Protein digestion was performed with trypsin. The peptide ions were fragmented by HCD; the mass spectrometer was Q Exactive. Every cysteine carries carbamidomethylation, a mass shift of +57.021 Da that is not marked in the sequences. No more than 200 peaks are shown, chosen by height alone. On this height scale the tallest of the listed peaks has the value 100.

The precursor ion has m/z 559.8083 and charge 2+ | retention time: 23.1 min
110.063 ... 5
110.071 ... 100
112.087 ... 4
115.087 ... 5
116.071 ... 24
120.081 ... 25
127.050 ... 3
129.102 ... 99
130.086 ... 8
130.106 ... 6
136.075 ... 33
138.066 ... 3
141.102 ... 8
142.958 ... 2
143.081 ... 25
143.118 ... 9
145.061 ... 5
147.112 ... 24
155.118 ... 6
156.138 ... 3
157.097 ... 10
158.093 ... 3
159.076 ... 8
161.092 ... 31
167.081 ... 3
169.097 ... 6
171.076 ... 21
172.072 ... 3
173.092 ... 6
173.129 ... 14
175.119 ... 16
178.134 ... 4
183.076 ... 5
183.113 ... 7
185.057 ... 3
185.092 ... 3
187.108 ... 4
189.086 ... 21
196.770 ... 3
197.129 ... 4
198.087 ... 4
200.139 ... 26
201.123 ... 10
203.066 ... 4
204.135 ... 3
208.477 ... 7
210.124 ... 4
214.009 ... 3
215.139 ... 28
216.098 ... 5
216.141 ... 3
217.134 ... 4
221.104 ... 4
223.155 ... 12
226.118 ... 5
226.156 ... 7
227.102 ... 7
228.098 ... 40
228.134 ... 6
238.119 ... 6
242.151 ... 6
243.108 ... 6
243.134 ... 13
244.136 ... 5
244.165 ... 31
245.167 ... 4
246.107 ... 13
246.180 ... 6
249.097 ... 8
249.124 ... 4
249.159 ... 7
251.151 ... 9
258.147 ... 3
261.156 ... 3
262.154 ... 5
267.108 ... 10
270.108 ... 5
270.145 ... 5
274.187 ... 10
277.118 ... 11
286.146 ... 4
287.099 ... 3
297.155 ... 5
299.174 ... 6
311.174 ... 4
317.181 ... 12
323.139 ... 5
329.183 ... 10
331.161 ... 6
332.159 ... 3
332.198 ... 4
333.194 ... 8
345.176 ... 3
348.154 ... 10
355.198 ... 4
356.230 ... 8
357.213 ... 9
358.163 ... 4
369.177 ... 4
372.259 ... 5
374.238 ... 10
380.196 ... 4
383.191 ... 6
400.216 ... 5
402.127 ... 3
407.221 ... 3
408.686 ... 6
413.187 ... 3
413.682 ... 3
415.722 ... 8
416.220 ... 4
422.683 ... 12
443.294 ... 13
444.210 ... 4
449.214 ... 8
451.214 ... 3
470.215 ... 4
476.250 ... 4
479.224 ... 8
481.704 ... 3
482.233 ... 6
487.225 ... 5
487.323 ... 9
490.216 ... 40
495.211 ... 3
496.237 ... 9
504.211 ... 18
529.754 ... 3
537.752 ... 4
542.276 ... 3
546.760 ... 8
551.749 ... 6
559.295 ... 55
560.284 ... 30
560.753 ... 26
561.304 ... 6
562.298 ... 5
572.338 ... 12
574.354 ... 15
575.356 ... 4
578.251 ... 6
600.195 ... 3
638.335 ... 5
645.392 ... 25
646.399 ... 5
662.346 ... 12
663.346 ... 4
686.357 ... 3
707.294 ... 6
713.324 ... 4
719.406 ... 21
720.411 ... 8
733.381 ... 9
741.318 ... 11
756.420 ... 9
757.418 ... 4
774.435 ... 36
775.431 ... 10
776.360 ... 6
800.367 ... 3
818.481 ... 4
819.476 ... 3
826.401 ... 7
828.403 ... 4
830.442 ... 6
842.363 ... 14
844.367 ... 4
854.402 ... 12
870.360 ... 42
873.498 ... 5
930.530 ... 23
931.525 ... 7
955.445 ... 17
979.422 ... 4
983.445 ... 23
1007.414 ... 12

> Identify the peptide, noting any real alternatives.
STGVEASIQVK [very high, 99%]

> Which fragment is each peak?
147.112 [y1] | 246.180 [y2] | 374.238 [y3] | 487.323 [y4] | 574.354 [y5] | 645.392 [y6] | 774.435 [y7] | 873.498 [y8] | 930.530 [y9] | 189.086 [b2] | 246.107 [b3] | 345.176 [b4] | 129.102 [y1-H2O] | 130.086 [y1-NH3] | 356.230 [y3-H2O] | 357.213 [y3-NH3] | 756.420 [y7-H2O] | 171.076 [b2-H2O] | 228.098 [b3-H2O] | 161.092 [a2] | 317.181 [a4] | 258.147 [internal TGV] | 329.183 [internal SIQ] | 400.216 [internal ASIQ] | 130.106 [y1-H2O isotope] | 575.356 [y5 isotope] | 646.399 [y6 isotope] | 757.418 [y7-H2O isotope] | 931.525 [y9 isotope]

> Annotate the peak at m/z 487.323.
m/z 487.323 is y4: the last 4 residues (IQVK), charge 1+.

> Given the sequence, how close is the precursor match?
+3.7 ppm, based on a calculated m/z of 559.8062.

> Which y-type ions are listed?
y1, y2, y3, y4, y5, y6, y7, y8 and y9.

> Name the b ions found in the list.
b2, b3 and b4.